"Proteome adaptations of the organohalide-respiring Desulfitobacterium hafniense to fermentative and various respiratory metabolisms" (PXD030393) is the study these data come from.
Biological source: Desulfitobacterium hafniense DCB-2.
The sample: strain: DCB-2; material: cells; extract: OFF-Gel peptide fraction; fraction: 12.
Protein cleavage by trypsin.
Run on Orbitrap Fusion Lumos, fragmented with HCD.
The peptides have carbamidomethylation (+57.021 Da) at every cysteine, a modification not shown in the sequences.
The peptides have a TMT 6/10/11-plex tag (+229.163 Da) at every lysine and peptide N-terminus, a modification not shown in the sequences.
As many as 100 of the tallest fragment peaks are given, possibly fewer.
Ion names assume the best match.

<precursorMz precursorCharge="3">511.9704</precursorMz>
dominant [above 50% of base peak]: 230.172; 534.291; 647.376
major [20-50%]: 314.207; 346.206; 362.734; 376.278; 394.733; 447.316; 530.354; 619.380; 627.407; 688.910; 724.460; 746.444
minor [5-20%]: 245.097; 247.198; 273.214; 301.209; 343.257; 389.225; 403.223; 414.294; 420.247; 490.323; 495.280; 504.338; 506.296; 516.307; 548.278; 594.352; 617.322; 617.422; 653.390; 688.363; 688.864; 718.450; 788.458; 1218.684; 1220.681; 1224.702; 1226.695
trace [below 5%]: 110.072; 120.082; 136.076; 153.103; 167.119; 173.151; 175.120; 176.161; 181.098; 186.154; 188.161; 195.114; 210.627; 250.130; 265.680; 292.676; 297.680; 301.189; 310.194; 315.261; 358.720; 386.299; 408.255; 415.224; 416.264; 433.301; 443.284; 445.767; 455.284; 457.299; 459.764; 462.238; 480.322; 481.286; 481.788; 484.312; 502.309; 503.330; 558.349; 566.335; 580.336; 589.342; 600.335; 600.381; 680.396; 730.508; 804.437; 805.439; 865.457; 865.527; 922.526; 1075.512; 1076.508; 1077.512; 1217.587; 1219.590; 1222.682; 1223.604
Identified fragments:
mz,ion
376.278,y1
447.316,y2
594.352,y3
297.680,y3(2+)
346.206,y4(2+)
788.458,y5
394.733,y5(2+)
420.247,b1
534.291,b2
647.376,b3
746.444,b4
530.354,y3-CH4SO
265.680,y3-CH4SO(2+)
627.407,y4-CH4SO
314.207,y4-CH4SO(2+)
724.460,y5-CH4SO
362.734,y5-CH4SO(2+)
619.380,a3
718.450,a4
506.296,precursor-NH3(3+)
167.119,internal PP-CO
195.114,internal PP
245.097,internal PM(ox)
230.172,whole tag
Likeliest peptide: W(kyn)NLVPPM(ox)AK [0.90]
PTMs: oxidation to kynurenine on W1 and oxidation on M7; Molecular formula: C65[13C]8H118N14[15N]2O17S; Theoretical neutral mass: 1532.8791 Da; Precursor error: +6.7 ppm; Explained intensity: 66%; Cleavages seen: 8 of 8; Taxon: Desulfitobacterium hafniense; Residues the ladder does not order: none